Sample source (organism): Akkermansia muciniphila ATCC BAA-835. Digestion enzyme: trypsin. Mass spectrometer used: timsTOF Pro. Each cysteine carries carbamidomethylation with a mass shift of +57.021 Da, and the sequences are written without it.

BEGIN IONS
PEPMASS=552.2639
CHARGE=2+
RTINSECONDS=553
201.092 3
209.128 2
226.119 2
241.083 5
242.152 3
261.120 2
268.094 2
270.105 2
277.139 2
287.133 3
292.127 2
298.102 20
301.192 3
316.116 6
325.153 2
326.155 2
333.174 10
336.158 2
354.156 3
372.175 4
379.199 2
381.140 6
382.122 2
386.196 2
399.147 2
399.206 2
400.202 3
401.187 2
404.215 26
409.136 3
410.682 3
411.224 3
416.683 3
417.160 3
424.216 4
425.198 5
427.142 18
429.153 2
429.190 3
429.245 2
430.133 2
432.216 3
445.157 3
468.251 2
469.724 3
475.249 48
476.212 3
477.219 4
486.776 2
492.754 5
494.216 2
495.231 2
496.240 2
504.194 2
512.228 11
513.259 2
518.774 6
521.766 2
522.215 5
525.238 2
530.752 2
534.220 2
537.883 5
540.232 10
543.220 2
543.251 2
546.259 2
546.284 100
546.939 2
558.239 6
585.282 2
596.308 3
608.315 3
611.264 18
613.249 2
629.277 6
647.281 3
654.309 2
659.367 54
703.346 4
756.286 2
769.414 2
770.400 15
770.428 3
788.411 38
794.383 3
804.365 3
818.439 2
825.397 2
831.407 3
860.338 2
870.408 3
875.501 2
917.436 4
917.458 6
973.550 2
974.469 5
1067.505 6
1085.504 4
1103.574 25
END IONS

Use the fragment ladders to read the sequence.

The precursor is at m/z 552.2639, its charge is 2+, and its neutral mass is 1102.513 Da.

y series, C-terminal end first, starting from the mass of water plus a proton (19.018):
y ion 333.174: +314.156 = a gap, perhaps K + W, or Q + W
y ion 404.215: +71.041 = A
y ion 475.249: +71.034 = A
y ion 546.284: +71.035 = A
y ion 659.367: +113.083 = L/I
y ion 788.411: +129.044 = E
y ion 917.458: +129.047 = E
y ion 974.469: +57.011 = G
Gap between the last y ion and the whole peptide (MH+): 129.05 = E

b series, read from the N-terminus, starting from a proton (1.007):
b ion 316.116: +315.109 = a gap, perhaps E + W
b ion 445.157: +129.041 = E
b ion 558.239: +113.082 = L/I
b ion 629.277: +71.038 = A

The steps fix EGEELAAA(314.156 Da), where a mass stands for residues that they leave open. Mass does not tell L from I, so L stands for either.

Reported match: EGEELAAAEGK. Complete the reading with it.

- EGK: calculated 314.159, observed 314.156
Calculated mass 1102.514 Da; observed 1102.513 Da.

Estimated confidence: confident
Identified fragments:
mz,ion
298.102,b3-H2O
316.116,b3
333.174,y3
372.175,int EEL
386.196,y4-H2O
404.215,y4
417.160,a4
427.142,b4-H2O
445.157,b4
475.249,y5
540.232,b5-H2O
543.251,precursor-H2O++
546.284,y6
558.239,b5
611.264,b6-H2O
629.277,b6
659.367,y7
770.400,y8-H2O
788.411,y8
917.458,y9
974.469,y10